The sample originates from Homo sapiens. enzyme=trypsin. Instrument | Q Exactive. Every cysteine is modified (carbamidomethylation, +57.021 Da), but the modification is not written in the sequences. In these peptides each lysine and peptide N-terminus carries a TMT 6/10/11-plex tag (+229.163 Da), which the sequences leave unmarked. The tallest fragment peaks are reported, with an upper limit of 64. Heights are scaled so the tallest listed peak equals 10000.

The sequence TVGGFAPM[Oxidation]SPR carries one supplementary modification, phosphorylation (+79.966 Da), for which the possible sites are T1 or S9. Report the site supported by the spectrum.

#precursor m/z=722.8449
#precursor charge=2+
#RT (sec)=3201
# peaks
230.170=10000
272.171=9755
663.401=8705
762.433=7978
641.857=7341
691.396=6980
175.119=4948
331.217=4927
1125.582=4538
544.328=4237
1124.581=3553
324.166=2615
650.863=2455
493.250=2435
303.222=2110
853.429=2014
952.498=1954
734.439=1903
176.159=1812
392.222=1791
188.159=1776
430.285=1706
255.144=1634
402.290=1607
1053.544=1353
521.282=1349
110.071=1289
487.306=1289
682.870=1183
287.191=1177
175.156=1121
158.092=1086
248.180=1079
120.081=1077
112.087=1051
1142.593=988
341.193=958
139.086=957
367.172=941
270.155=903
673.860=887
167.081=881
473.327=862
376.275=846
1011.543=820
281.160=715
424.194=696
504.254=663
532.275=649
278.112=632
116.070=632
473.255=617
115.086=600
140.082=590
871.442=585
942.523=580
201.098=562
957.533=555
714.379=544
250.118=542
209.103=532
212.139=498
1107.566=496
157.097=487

The modification lies on S9, hence TVGGFAPM[Oxidation]S[Phospho]PR. Ion(s) b1 at 331.217, b5 at 691.396 and b6 at 762.433: match for S9, no match for T1.

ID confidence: 99%
Assigned peaks: 112.087 imm(R-NH3); 120.081 imm(F); 158.092 y1-NH3; 175.119 y1; 230.170 cleaved tag; 255.144 y2-NH3; 272.171 y2; 303.222 a1; 331.217 b1; 341.193 y3-H3PO4; 402.290 a2; 430.285 b2; 487.306 b3; 544.328 b4; 663.401 a5; 673.860 precursor-H3PO4(2+); 691.396 b5; 734.439 a6; 762.433 b6; 942.523 b8-CH4SO